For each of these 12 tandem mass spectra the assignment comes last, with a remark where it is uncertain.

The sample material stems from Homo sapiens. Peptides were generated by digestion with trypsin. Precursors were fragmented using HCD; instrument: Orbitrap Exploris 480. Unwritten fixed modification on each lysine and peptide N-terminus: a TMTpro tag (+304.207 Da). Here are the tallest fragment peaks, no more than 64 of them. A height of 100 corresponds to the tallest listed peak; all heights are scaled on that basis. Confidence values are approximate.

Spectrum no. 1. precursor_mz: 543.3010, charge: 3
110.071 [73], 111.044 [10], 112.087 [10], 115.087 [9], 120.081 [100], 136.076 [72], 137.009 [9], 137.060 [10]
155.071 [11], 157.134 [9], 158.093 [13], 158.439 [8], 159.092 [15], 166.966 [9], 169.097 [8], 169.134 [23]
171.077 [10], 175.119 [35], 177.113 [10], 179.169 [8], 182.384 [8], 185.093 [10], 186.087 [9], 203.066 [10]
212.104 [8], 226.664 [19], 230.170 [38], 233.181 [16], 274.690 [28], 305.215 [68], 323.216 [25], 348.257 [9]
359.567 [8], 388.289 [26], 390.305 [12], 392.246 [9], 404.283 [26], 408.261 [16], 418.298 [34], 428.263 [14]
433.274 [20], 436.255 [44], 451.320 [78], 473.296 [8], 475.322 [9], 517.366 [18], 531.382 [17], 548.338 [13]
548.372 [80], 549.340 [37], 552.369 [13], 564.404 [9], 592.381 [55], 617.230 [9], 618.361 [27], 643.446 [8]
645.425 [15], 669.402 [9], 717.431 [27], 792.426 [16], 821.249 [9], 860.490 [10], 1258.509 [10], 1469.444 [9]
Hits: no confident match

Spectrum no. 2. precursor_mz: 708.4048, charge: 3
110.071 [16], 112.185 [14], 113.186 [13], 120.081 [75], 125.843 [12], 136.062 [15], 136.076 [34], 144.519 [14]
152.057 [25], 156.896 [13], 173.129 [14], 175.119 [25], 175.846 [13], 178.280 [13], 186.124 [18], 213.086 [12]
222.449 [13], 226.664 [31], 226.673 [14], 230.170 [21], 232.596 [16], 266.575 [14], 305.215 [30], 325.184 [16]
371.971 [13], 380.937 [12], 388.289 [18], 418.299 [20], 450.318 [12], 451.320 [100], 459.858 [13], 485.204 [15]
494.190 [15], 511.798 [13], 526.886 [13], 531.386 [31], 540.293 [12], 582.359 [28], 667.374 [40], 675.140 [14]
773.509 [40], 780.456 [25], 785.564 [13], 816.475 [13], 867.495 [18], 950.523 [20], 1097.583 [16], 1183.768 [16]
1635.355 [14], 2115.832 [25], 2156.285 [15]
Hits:
- FQSISTEFLALMK (confidence 0.85)
Precursor error: -3.2 ppm
Matched intensity: 33%
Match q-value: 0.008
Taxon: Homo sapiens
Ion assignments:
110.071 [16] none, 112.185 [14] none, 113.186 [13] none, 120.081 [75] immonium F, 125.843 [12] none, 136.062 [15] none, 136.076 [34] none, 144.519 [14] none
152.057 [25] none, 156.896 [13] none, 173.129 [14] none, 175.119 [25] none, 175.846 [13] none, 178.280 [13] none, 186.124 [18] none, 213.086 [12] none
222.449 [13] none, 226.664 [31] none, 226.673 [14] none, 230.170 [21] none, 232.596 [16] none, 266.575 [14] none, 305.215 [30] tag ion, 325.184 [16] none
371.971 [13] none, 380.937 [12] none, 388.289 [18] none, 418.299 [20] none, 450.318 [12] none, 451.320 [100] y1, 459.858 [13] none, 485.204 [15] none
494.190 [15] none, 511.798 [13] none, 526.886 [13] none, 531.386 [31] none, 540.293 [12] none, 582.359 [28] y2, 667.374 [40] b3, 675.140 [14] none
773.509 [40] none, 780.456 [25] b4, 785.564 [13] none, 816.475 [13] none, 867.495 [18] b5, 950.523 [20] b6-H2O, 1097.583 [16] b7, 1183.768 [16] none
1635.355 [14] none, 2115.832 [25] none, 2156.285 [15] none

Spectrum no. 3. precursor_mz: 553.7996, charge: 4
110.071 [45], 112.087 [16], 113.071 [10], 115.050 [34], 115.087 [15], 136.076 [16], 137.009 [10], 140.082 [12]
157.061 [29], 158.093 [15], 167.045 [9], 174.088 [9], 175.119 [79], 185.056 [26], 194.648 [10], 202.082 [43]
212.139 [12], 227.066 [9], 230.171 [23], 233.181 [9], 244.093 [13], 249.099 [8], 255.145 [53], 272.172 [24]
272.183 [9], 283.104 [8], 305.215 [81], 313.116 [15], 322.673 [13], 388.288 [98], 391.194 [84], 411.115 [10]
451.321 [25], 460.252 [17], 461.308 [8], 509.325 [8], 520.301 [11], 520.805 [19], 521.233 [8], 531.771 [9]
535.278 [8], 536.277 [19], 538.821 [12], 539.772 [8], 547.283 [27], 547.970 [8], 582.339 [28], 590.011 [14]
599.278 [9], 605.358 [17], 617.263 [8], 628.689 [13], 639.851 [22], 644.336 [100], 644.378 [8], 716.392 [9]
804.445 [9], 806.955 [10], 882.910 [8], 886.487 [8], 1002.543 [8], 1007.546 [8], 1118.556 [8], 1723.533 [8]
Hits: unknown

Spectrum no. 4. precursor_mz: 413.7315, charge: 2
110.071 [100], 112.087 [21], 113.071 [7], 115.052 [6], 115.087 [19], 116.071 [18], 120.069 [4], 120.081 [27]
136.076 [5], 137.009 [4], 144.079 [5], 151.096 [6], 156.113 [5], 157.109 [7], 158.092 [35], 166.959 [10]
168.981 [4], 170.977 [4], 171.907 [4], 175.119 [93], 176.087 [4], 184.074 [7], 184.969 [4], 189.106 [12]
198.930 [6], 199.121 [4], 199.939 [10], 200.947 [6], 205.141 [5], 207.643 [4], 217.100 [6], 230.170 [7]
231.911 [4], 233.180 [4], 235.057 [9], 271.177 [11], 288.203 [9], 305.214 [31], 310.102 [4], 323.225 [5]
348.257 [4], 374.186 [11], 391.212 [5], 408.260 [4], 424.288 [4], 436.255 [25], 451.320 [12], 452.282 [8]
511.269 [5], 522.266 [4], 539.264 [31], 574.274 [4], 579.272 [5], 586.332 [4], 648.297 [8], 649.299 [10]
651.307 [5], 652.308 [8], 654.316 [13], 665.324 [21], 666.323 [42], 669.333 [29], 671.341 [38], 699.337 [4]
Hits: unidentified

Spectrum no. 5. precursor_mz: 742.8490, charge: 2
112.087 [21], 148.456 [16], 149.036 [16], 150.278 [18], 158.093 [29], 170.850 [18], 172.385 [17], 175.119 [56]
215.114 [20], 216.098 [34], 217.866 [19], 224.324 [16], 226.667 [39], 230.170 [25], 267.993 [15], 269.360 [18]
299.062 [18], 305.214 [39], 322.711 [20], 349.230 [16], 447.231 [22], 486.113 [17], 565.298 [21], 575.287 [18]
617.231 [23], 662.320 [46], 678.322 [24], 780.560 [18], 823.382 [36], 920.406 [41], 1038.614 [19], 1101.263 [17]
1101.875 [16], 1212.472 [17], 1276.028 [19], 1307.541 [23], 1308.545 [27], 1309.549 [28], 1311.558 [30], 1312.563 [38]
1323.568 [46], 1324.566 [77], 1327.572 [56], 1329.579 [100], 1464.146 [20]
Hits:
- MEEESQSQGR (confidence 0.85)
Precursor error: -4.3 ppm
Matched intensity: 27%
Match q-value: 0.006
Taxon: Homo sapiens
Ion assignments:
112.087 [21] immonium R-NH3, 148.456 [16] none, 149.036 [16] none, 150.278 [18] none, 158.093 [29] y1-NH3, 170.850 [18] none, 172.385 [17] none, 175.119 [56] y1
215.114 [20] y2-NH3, 216.098 [34] none, 217.866 [19] none, 224.324 [16] none, 226.667 [39] none, 230.170 [25] none, 267.993 [15] none, 269.360 [18] none
299.062 [18] none, 305.214 [39] tag ion, 322.711 [20] none, 349.230 [16] none, 447.231 [22] y4, 486.113 [17] none, 565.298 [21] b2, 575.287 [18] y5
617.231 [23] none, 662.320 [46] y6, 678.322 [24] none, 780.560 [18] none, 823.382 [36] b4, 920.406 [41] y8, 1038.614 [19] none, 1101.263 [17] none
1101.875 [16] none, 1212.472 [17] none, 1276.028 [19] none, 1307.541 [23] none, 1308.545 [27] none, 1309.549 [28] none, 1311.558 [30] none, 1312.563 [38] none
1323.568 [46] none, 1324.566 [77] none, 1327.572 [56] none, 1329.579 [100] none, 1464.146 [20] none

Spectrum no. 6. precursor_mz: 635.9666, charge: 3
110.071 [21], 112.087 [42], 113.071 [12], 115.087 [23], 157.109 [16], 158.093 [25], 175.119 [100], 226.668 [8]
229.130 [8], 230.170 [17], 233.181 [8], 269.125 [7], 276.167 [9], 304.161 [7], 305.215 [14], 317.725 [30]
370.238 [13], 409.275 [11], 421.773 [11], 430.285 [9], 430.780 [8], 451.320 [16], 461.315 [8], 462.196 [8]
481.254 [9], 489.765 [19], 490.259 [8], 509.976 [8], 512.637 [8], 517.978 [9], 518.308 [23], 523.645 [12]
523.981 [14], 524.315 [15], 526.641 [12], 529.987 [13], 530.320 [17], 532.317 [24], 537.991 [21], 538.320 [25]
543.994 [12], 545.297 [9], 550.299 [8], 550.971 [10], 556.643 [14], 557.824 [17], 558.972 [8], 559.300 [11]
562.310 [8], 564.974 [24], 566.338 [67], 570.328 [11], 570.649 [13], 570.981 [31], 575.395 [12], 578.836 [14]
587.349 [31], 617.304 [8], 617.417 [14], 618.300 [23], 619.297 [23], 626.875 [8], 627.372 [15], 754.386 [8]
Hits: no peptide assigned

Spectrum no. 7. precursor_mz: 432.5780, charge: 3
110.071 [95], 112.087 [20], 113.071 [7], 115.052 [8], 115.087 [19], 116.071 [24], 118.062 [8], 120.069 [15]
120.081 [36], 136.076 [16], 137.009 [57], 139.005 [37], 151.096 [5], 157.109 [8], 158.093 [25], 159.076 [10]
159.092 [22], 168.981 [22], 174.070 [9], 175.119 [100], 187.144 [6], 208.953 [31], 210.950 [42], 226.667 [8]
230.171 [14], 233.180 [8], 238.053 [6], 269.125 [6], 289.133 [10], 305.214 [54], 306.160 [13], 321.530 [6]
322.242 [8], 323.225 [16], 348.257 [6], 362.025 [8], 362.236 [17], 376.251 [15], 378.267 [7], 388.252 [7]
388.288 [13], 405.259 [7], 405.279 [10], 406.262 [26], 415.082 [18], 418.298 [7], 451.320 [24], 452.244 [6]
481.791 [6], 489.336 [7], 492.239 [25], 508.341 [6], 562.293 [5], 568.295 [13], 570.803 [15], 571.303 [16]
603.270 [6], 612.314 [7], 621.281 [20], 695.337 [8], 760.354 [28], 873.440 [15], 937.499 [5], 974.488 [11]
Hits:
- TIREWMR (confidence 0.95)
Precursor error: -1.5 ppm
Matched intensity: 33%
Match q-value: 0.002
Taxon: Homo sapiens
Ion assignments:
110.071 [95] none, 112.087 [20] immonium R-NH3, 113.071 [7] none, 115.052 [8] none, 115.087 [19] none, 116.071 [24] none, 118.062 [8] none, 120.069 [15] none
120.081 [36] none, 136.076 [16] none, 137.009 [57] none, 139.005 [37] none, 151.096 [5] none, 157.109 [8] y1-H2O, 158.093 [25] y1-NH3, 159.076 [10] none
159.092 [22] immonium W, 168.981 [22] none, 174.070 [9] none, 175.119 [100] y1, 187.144 [6] none, 208.953 [31] none, 210.950 [42] none, 226.667 [8] none
230.171 [14] none, 233.180 [8] none, 238.053 [6] none, 269.125 [6] none, 289.133 [10] y2-NH3, 305.214 [54] tag ion, 306.160 [13] y2, 321.530 [6] none
322.242 [8] none, 323.225 [16] none, 348.257 [6] none, 362.025 [8] none, 362.236 [17] none, 376.251 [15] none, 378.267 [7] a1, 388.252 [7] none
388.288 [13] none, 405.259 [7] none, 405.279 [10] none, 406.262 [26] b1, 415.082 [18] none, 418.298 [7] none, 451.320 [24] none, 452.244 [6] none
481.791 [6] none, 489.336 [7] none, 492.239 [25] y3, 508.341 [6] none, 562.293 [5] none, 568.295 [13] none, 570.803 [15] none, 571.303 [16] none
603.270 [6] y4-H2O, 612.314 [7] none, 621.281 [20] y4, 695.337 [8] none, 760.354 [28] y5-NH3, 873.440 [15] y6-NH3, 937.499 [5] none, 974.488 [11] none

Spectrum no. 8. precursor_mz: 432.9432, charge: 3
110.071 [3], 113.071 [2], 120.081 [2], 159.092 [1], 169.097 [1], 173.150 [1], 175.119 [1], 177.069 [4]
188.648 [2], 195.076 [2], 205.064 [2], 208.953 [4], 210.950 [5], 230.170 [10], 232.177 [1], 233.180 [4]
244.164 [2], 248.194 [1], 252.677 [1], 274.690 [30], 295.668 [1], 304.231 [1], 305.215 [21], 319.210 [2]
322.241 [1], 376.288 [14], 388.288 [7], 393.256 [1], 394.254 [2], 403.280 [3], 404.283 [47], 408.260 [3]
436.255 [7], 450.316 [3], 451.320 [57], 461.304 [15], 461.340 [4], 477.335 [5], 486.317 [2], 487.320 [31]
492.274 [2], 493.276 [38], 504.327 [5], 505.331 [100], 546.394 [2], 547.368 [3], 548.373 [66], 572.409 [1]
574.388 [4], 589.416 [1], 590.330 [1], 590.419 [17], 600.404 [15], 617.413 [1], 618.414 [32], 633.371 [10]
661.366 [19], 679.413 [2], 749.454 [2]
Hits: not identified

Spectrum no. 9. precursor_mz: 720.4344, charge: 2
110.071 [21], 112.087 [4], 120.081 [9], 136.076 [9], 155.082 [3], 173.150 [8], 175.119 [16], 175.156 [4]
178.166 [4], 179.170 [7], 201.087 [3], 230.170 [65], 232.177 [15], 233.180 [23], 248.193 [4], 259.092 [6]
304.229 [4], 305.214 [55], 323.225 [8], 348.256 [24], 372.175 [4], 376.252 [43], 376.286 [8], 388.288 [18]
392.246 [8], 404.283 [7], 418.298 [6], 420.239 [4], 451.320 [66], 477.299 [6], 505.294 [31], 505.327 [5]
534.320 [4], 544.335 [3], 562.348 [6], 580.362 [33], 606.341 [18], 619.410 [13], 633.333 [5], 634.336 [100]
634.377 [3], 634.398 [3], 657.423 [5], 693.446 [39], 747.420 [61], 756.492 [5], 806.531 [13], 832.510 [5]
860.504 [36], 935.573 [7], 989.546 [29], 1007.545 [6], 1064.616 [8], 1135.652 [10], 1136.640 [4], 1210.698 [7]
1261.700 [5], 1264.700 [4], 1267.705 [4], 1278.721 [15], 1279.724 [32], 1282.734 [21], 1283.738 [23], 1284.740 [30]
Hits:
- AEEILEK (confidence 0.90)
Precursor error: +1.0 ppm
Matched intensity: 56%
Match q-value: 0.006
Ion assignments:
110.071 [21] none, 112.087 [4] none, 120.081 [9] none, 136.076 [9] none, 155.082 [3] none, 173.150 [8] none, 175.119 [16] none, 175.156 [4] none
178.166 [4] none, 179.170 [7] none, 201.087 [3] none, 230.170 [65] none, 232.177 [15] none, 233.180 [23] none, 248.193 [4] none, 259.092 [6] internal EE
304.229 [4] none, 305.214 [55] tag ion, 323.225 [8] none, 348.256 [24] a1, 372.175 [4] internal EEI, 376.252 [43] b1, 376.286 [8] none, 388.288 [18] none
392.246 [8] none, 404.283 [7] none, 418.298 [6] none, 420.239 [4] none, 451.320 [66] y1, 477.299 [6] a2, 505.294 [31] b2, 505.327 [5] none
534.320 [4] none, 544.335 [3] none, 562.348 [6] y2-H2O, 580.362 [33] y2, 606.341 [18] a3, 619.410 [13] none, 633.333 [5] none, 634.336 [100] b3
634.377 [3] none, 634.398 [3] none, 657.423 [5] none, 693.446 [39] y3, 747.420 [61] b4, 756.492 [5] none, 806.531 [13] y4, 832.510 [5] a5
860.504 [36] b5, 935.573 [7] y5, 989.546 [29] b6, 1007.545 [6] none, 1064.616 [8] y6, 1135.652 [10] none, 1136.640 [4] none, 1210.698 [7] none
1261.700 [5] none, 1264.700 [4] none, 1267.705 [4] none, 1278.721 [15] none, 1279.724 [32] none, 1282.734 [21] none, 1283.738 [23] none, 1284.740 [30] none

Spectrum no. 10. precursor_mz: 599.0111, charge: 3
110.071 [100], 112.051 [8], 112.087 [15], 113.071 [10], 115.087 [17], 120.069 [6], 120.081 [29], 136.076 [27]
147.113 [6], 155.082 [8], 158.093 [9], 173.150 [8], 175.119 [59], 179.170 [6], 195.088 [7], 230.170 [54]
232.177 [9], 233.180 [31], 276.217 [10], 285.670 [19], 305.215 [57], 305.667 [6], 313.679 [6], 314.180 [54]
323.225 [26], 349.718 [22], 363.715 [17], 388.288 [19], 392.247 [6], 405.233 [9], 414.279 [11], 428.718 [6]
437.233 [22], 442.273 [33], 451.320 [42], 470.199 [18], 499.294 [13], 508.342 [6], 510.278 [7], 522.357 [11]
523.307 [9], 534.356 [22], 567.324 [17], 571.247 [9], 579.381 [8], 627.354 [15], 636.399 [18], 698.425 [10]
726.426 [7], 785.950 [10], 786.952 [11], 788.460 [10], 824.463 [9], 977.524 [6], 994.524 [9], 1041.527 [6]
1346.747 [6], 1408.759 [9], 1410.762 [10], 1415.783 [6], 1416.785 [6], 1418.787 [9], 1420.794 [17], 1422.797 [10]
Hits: no peptide assigned

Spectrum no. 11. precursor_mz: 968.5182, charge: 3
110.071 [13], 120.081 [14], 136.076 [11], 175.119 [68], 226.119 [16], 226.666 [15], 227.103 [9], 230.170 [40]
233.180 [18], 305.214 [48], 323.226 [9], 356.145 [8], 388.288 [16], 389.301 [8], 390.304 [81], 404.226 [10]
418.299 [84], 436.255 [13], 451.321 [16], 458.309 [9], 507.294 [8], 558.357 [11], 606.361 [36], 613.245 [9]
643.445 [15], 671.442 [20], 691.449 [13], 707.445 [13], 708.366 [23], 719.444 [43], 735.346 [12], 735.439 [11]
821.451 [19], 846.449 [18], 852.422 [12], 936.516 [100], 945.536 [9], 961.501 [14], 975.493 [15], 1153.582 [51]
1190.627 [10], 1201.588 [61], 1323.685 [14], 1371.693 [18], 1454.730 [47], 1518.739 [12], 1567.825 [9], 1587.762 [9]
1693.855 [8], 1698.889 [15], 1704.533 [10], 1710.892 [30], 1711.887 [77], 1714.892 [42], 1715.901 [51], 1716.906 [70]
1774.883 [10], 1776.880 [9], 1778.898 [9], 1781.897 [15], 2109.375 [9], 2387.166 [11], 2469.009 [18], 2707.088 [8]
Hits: none found

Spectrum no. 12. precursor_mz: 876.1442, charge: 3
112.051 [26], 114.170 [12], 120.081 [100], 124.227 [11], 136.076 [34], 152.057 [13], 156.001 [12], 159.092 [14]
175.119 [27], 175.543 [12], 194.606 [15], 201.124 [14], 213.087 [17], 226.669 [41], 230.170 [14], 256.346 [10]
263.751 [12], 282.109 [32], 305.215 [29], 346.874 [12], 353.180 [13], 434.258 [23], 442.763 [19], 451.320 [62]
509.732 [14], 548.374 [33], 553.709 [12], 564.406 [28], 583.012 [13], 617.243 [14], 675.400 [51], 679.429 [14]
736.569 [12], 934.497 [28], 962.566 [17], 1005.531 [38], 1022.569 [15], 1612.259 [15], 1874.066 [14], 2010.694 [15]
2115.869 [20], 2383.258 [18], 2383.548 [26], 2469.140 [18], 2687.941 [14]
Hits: unassigned